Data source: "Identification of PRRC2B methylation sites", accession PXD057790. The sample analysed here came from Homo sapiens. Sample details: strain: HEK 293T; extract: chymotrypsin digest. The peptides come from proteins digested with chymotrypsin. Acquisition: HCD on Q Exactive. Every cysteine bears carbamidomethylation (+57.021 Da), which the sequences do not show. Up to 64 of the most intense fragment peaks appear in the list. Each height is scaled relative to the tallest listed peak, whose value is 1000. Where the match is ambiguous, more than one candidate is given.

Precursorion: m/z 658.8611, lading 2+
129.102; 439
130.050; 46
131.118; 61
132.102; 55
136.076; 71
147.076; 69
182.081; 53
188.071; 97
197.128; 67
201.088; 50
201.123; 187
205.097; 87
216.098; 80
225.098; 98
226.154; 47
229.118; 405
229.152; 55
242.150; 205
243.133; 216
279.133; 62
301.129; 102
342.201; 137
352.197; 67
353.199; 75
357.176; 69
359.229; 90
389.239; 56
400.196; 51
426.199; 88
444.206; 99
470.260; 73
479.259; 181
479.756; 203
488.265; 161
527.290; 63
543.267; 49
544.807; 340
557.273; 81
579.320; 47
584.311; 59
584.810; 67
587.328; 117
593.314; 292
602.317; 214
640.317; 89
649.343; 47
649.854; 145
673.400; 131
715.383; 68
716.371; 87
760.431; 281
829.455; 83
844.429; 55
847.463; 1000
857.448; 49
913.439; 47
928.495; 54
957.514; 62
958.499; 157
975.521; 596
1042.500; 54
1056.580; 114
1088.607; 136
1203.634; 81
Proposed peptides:
  LDIQSSGRAKEL	0.99
Molecular formula: C55H97N17O20
Fragment assignments: y1 at 132.102, a2 at 201.123, internal QS at 216.098, b2 at 229.118, internal IQ at 242.150, y2-18 at 243.133, b3 at 342.201, internal DIQ at 357.176, y3 at 389.239, internal DIQS at 444.206, b4 at 470.260, y9-18(2+) at 479.259, y9-17(2+) at 479.756, y9(2+) at 488.265, y10(2+) at 544.807, b11-18(2+) at 584.311, b11-18(2+) isotope at 584.810, b11(2+) at 593.314, y11(2+) at 602.317, precursor-18(2+) at 649.854, y6 at 673.400, y7 at 760.431, y8-18 at 829.455, y8 at 847.463, b8 at 857.448, y9-18 at 957.514, y9-17 at 958.499, y9 at 975.521, b10 at 1056.580, y10 at 1088.607, y11 at 1203.634